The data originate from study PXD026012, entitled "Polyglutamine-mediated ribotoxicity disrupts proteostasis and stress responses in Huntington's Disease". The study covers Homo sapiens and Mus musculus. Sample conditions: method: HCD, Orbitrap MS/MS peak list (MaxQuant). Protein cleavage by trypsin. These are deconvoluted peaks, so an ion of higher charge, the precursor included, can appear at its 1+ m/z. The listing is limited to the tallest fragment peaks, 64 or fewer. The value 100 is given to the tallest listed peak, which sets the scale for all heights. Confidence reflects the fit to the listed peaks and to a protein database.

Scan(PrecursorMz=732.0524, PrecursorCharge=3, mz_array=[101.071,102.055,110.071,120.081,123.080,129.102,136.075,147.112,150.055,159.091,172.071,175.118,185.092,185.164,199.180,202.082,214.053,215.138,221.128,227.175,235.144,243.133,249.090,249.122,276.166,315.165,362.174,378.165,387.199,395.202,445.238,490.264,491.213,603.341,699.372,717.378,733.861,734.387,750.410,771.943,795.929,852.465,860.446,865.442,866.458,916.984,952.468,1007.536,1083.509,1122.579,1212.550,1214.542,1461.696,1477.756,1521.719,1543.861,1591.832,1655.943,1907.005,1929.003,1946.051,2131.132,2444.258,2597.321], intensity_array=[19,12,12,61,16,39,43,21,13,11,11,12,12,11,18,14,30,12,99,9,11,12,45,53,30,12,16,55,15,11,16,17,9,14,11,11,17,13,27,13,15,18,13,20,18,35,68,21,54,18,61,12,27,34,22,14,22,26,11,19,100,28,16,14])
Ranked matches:
1. TM[Oxidation]LELLNQLDGFEATKNIK 0.90
Mods: oxidation on M2
Chemical formula: C96H160N24O32S
Precursor error: +0.1 ppm
Intensity explained: 33%
Backbone bonds with an ion: 8 of 18
Measured neutral mass: 2193.135 Da
Order taken from the database: T1-M2, N7-L9, G11-I18
Peaks accounted for:
m/z 147.112: y(1)
m/z 1007.536: y(9)
m/z 1122.579: y(10)
m/z 1477.756: y(13)
m/z 795.929: y(14)²⁺
m/z 852.465: y(15)²⁺
m/z 916.984: y(16)²⁺
m/z 1946.051: y(17)
m/z 249.090: b(2)
m/z 362.174: b(3)
m/z 491.213: b(4)
m/z 717.378: b(6)
m/z 129.102: y(1)-H2O
m/z 1929.003: y(17)-NH3
m/z 185.092: b(2)-CH4SO
m/z 699.372: b(6)-H2O
m/z 101.071: immonium Q
m/z 102.055: immonium E
m/z 120.081: immonium F